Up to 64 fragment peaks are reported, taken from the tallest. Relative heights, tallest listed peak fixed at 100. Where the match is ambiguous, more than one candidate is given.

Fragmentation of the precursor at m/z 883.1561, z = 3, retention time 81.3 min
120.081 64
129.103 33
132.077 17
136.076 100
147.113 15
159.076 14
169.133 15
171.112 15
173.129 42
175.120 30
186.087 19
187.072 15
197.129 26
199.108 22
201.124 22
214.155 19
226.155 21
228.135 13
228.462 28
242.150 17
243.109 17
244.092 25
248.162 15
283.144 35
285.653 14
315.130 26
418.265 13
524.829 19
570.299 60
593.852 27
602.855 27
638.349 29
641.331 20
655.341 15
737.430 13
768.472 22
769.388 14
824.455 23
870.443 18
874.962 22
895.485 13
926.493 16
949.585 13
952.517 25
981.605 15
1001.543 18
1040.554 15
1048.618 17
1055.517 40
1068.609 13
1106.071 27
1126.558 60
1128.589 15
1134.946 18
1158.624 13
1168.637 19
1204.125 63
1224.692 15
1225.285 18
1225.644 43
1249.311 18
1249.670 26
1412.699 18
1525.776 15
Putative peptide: SIPTLISRLPAVSSVACGASVGYAVTK
Match confidence: secure
PTMs: none
Elemental formula: C117H199N31O36S
Calculated monoisotopic mass: 2646.4415 Da
Mass error: +1.9 ppm
Matched intensity: 32%
Backbone bonds with an ion: 13 of 26
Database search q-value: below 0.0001
Source protein: Regulator of chromosome condensation (RCC1, P18754)
Precursor neutral mass: 2646.446 Da
Labelled peaks:
| m/z | ion |
|---|---|
| 136.076 | imm. Y |
| 1126.558 | y12 |
| 1225.644 | y13 |
| 173.129 | a2 |
| 1055.517 | y11 |
| 129.103 | y1-H2O |
| 638.349 | y6 |
| 952.517 | y10 |
| 824.455 | y8 |
| 201.124 | b2 |
| 147.113 | y1 |
| 981.605 | b9 |
| 248.162 | y2 |
| 895.485 | y9 |
| 418.265 | y4 |
| 737.430 | y7 |

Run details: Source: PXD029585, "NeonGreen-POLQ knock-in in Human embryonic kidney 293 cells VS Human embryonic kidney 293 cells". organism=Homo sapiens. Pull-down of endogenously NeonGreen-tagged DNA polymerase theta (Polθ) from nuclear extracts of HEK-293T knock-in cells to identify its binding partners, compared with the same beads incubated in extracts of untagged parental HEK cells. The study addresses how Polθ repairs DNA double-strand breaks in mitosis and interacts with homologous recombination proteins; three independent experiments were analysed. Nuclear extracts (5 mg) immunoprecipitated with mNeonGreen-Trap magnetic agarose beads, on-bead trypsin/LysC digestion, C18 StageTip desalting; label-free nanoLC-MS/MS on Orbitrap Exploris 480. Conditions of this sample: strain: HEK-293T; material: nuclear extract; extract: mNeonGreen-Trap immunoprecipitation. The protease used was trypsin. Fragmentation by HCD; spectra measured on Orbitrap Exploris 480.